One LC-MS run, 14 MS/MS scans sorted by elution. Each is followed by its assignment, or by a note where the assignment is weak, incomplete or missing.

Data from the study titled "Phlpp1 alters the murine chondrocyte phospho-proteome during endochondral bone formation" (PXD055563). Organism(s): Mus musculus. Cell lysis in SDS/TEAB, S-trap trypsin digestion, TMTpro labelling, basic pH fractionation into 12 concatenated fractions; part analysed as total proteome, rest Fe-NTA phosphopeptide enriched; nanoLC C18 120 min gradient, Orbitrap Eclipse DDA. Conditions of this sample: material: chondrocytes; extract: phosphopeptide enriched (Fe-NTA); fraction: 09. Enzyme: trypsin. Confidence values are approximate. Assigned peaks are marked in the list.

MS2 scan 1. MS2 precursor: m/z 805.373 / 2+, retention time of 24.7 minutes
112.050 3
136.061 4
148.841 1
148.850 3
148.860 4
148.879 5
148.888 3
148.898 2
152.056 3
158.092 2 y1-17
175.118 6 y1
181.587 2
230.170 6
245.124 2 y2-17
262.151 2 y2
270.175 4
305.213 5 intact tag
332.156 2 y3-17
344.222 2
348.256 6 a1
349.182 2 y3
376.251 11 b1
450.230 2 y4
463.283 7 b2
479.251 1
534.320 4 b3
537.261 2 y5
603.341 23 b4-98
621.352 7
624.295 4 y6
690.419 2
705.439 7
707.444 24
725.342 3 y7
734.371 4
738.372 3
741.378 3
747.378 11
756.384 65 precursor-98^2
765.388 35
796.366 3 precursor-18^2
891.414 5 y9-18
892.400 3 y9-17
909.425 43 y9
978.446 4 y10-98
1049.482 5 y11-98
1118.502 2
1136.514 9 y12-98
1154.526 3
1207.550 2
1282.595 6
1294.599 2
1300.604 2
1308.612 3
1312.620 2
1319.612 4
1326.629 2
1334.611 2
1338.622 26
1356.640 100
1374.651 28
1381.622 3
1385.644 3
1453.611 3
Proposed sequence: [TMTpro]-ASAS[Phospho]PSTSSTSSR [99%]
Intensity explained: 40% | Precursor neutral mass: 1608.731 Da

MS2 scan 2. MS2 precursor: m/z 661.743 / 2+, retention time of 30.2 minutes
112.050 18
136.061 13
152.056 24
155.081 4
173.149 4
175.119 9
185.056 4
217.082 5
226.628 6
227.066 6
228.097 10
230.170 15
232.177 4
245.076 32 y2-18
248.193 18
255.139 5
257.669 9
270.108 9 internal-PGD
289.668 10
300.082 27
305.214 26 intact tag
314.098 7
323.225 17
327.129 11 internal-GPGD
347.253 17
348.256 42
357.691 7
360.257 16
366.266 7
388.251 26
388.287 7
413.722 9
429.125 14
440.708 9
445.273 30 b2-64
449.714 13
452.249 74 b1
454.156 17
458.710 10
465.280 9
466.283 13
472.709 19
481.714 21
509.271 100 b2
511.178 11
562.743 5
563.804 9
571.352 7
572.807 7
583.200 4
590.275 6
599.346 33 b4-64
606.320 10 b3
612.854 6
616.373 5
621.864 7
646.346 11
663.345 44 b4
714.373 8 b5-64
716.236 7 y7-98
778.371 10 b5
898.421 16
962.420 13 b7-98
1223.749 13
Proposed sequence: [TMTpro]-M[Oxidation]GPGDS[Phospho]DED [99%]
Intensity explained: 41% | Precursor neutral mass: 1321.471 Da | Specificity: one end was not made by the enzyme

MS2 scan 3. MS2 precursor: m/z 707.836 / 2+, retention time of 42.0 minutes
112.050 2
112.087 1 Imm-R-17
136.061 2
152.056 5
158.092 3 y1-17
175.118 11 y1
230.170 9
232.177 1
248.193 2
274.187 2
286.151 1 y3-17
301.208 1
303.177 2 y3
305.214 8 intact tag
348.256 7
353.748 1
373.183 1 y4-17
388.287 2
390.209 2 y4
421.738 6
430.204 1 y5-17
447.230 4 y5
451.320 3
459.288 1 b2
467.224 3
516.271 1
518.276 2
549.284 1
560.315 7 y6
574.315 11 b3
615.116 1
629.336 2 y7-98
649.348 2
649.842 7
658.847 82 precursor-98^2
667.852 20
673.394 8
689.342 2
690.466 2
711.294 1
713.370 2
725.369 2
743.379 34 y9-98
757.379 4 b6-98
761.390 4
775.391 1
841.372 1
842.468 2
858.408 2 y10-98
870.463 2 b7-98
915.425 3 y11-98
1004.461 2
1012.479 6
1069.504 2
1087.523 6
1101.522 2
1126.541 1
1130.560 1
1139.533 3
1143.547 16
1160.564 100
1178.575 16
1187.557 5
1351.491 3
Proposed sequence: [TMTpro]-PGDGGS[Phospho]LGSGAR [99%]
Intensity explained: 40% | Precursor neutral mass: 1413.657 Da

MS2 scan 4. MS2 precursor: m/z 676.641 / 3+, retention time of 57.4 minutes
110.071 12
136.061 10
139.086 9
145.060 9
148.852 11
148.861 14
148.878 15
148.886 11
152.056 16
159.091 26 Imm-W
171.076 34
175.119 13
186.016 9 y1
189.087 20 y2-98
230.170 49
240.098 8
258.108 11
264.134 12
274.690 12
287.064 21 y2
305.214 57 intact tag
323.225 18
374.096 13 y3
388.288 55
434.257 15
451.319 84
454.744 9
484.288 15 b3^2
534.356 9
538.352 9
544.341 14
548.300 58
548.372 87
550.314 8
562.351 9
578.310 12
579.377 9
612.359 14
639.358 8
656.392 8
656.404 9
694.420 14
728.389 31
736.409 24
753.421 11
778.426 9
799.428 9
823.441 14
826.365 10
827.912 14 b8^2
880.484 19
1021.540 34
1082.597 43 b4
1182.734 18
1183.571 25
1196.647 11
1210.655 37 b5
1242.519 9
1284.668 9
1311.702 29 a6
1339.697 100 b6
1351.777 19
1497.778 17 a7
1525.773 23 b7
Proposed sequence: [TMTpro]-DK[TMTpro]DDQEWESTS[Phospho] [85%] or [TMTpro]-DK[TMTpro]DDQEWEST[Phospho]S [10%]
Intensity explained: 31% | Precursor neutral mass: 2026.901 Da | Specificity: one end was not made by the enzyme

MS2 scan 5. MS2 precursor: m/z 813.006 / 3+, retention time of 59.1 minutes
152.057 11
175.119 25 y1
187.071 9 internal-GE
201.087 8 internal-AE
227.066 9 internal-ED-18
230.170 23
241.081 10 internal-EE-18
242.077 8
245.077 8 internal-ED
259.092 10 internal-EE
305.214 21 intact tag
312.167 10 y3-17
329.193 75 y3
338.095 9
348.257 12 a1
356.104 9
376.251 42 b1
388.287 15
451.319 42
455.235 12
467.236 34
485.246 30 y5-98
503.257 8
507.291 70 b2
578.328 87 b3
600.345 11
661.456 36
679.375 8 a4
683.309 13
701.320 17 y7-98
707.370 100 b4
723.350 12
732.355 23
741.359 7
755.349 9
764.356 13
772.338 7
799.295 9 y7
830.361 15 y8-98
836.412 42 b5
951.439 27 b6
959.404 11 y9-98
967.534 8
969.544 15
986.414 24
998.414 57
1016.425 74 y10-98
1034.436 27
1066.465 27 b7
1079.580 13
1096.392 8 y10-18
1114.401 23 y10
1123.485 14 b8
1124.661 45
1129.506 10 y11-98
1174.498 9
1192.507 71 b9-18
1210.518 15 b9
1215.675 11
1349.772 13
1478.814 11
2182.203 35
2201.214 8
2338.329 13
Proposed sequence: [TMTpro]-AMAEEDN[Deamidated]GSIGEETDS[Phospho]SPGR [90%]
Intensity explained: 60% | Precursor neutral mass: 2435.996 Da

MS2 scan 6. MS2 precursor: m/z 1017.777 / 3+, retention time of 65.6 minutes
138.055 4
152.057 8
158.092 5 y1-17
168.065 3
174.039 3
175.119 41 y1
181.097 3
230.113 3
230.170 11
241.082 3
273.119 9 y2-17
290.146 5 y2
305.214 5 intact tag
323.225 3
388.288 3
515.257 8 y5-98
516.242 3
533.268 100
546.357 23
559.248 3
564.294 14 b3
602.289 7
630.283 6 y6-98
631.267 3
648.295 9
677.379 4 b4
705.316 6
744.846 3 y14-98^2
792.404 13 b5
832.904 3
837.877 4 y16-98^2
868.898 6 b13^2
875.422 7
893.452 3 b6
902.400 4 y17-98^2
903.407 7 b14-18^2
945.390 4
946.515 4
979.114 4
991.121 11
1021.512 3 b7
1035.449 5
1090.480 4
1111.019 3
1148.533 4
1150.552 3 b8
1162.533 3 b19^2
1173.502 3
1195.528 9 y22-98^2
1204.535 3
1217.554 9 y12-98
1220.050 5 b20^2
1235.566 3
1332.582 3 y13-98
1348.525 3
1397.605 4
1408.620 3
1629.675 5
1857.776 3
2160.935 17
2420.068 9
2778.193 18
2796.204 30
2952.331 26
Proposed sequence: [TMTpro]-GSDLDTQEEGERDSLC[Carbamidomethyl]GLGN[Deamidated]GS[Phospho]VDR [90%]
Intensity explained: 31% | Precursor neutral mass: 3050.309 Da

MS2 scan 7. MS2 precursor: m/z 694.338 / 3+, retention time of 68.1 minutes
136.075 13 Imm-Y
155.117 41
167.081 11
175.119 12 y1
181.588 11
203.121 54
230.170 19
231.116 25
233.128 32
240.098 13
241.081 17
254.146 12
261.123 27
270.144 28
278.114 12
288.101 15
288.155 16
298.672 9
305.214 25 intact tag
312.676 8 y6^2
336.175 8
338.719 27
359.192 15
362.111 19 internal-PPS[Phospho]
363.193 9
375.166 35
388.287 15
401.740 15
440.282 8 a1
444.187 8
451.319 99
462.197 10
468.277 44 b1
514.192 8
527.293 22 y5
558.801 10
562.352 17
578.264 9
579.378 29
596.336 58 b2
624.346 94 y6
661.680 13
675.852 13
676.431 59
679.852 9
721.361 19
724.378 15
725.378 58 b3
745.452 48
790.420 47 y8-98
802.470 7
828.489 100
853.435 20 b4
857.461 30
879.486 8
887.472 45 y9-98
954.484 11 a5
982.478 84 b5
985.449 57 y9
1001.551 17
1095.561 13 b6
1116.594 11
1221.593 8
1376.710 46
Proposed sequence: [TMTpro]-YQEQELPPS[Phospho]PPSAPR via the M+1 peak [90%]
Intensity explained: 38% | Precursor neutral mass: 2079.992 Da (M+1 peak)

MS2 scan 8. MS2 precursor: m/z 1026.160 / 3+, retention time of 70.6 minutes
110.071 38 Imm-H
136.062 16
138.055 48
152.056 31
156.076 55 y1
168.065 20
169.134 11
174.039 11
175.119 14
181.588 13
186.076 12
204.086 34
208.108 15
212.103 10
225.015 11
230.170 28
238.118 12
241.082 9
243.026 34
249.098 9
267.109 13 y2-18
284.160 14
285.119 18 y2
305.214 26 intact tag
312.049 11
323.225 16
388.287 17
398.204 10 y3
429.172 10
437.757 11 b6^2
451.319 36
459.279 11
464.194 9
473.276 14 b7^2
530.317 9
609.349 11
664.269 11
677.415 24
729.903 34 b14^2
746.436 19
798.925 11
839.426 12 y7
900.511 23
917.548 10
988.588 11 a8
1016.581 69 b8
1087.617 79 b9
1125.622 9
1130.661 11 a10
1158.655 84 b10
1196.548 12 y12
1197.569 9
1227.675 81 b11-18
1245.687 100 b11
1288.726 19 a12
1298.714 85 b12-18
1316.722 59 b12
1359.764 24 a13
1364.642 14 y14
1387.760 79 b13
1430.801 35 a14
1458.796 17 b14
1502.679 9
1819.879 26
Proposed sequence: [TMTpro]-RPAASSAAAASAAASS[Phospho]PAGGGGEAQELLEH [85%] or [TMTpro]-RPAASSAAAASAAAS[Phospho]SPAGGGGEAQELLEH [10%]
Intensity explained: 61% | Precursor neutral mass: 3075.458 Da | Specificity: one end was not made by the enzyme

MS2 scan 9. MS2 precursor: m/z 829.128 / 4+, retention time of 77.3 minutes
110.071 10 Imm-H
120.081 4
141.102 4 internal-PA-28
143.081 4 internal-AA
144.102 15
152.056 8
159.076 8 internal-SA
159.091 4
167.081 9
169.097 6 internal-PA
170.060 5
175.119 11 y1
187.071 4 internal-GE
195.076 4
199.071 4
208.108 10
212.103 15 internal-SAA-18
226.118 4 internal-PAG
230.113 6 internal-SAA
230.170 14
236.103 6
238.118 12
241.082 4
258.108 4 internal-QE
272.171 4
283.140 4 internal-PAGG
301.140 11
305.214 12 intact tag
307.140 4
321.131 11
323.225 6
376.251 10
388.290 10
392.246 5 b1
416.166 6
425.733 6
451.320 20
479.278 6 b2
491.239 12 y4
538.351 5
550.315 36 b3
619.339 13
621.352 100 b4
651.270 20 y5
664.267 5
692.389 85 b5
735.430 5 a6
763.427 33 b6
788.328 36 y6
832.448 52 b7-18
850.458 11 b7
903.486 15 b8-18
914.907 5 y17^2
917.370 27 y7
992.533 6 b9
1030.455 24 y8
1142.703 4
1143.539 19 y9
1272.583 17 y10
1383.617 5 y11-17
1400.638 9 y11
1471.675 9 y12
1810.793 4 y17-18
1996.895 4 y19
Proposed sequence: [TMTpro]-SSAAAASAAASS[Phospho]PAGGGGEAQELLEHC[Carbamidomethyl]GVC[Carbamidomethyl]R [75%] or [TMTpro]-SSAAAASAAAS[Phospho]SPAGGGGEAQELLEHC[Carbamidomethyl]GVC[Carbamidomethyl]R [20%]
Precursor neutral mass: 3312.483 Da

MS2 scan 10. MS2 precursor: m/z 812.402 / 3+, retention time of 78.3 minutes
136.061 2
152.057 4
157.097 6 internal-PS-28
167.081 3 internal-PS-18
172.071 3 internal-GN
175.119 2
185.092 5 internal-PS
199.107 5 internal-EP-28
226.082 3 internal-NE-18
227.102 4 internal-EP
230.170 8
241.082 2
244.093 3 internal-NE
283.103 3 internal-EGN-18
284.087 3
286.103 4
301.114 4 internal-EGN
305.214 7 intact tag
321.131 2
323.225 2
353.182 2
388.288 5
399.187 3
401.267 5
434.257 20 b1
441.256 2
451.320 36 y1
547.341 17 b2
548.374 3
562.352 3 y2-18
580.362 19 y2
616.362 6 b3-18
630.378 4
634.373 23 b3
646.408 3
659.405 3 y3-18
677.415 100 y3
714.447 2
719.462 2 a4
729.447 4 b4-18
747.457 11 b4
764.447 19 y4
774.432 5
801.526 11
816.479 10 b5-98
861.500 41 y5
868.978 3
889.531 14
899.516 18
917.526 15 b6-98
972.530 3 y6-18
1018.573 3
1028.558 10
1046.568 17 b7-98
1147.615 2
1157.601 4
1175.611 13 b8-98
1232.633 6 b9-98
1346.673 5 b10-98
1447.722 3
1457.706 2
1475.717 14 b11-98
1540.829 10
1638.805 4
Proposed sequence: [TMTpro]-ELSLS[Phospho]TEEGNEPSPEK[TMTpro] via the M+1 peak [75%] or [TMTpro]-ELSLST[Phospho]EEGNEPSPEK[TMTpro] via the M+1 peak [20%]
Precursor neutral mass: 2434.184 Da (M+1 peak)

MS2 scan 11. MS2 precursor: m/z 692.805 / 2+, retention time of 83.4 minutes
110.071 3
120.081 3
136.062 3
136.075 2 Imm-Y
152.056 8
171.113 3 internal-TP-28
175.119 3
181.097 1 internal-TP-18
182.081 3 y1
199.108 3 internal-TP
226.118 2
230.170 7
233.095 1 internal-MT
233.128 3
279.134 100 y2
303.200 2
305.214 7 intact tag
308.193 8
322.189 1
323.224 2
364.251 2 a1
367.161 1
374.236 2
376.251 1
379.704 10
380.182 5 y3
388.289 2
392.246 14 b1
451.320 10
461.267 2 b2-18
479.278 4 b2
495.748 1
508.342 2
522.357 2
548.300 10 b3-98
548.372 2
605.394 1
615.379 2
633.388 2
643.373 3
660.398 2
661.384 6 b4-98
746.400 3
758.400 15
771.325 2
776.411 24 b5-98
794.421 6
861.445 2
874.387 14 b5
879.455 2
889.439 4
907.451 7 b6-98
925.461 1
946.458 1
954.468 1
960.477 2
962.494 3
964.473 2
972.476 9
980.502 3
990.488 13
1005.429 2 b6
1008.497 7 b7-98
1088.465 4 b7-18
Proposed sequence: [TMTpro]-SSS[Phospho]LDMTPY [98%]
Intensity explained: 58% | Precursor neutral mass: 1383.595 Da | Specificity: one end was not made by the enzyme

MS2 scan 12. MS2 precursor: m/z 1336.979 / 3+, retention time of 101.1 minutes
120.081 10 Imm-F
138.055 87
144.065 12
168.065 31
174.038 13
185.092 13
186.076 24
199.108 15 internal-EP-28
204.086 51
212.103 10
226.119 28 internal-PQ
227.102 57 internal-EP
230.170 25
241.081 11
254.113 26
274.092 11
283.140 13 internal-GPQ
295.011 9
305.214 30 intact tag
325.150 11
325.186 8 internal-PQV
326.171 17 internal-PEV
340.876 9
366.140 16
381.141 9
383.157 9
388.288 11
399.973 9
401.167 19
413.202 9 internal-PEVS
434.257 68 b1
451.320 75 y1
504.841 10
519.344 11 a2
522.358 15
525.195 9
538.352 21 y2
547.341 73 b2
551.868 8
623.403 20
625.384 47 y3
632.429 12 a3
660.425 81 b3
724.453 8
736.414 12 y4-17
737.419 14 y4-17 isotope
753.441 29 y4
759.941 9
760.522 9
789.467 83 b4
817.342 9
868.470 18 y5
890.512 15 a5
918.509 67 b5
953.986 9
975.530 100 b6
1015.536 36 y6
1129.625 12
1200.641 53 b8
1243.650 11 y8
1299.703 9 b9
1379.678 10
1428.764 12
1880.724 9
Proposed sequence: [TMTpro]-ELLEEGPQVQPS[Phospho]SEPEVSSTQEDLFDQSSK[TMTpro] via the M+1 peak [30%] or [TMTpro]-ELLEEGPQVQPSS[Phospho]EPEVSSTQEDLFDQSSK[TMTpro] via the M+1 peak [30%] or [TMTpro]-ELLEEGPQVQPSSEPEVS[Phospho]STQEDLFDQSSK[TMTpro] via the M+1 peak [15%] or [TMTpro]-ELLEEGPQVQPSSEPEVSS[Phospho]TQEDLFDQSSK[TMTpro] via the M+1 peak [15%]
Precursor neutral mass: 4007.915 Da (M+1 peak)

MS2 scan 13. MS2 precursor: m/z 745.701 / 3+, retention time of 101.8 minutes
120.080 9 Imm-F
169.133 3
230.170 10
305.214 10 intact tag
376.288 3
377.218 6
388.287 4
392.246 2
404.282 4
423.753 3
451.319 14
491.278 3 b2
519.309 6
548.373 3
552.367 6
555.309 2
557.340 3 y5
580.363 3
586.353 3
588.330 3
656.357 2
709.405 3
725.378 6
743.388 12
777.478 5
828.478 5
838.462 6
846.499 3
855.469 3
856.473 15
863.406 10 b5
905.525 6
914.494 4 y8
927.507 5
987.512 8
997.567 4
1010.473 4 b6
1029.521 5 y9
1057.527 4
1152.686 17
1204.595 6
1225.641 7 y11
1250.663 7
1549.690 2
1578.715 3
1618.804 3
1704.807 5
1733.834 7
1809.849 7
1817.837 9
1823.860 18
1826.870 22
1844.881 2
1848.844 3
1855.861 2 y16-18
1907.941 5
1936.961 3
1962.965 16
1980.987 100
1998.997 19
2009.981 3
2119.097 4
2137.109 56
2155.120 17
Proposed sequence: [TMTpro]-GEEQDFPVDLEDTIAPR [55%]
Precursor neutral mass: 2234.081 Da

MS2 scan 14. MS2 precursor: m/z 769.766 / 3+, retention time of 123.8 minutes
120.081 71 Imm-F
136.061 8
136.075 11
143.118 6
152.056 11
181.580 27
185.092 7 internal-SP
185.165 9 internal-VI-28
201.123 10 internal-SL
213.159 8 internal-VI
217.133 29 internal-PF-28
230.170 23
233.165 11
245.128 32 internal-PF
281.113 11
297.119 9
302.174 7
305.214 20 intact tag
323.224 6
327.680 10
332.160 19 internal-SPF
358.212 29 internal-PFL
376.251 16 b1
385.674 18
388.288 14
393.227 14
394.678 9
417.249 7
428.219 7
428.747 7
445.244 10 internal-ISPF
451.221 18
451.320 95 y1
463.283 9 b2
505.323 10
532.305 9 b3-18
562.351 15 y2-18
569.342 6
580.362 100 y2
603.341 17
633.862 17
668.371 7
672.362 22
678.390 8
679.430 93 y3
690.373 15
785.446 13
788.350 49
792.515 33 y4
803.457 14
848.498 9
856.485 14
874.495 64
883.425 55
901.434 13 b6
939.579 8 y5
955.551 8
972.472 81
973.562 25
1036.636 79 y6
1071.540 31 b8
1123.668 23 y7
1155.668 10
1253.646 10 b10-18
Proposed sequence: [TMTpro]-ASSC[Trioxidation]SLAVISPFLVEK[TMTpro] [90%]
Intensity explained: 53% | Precursor neutral mass: 2306.276 Da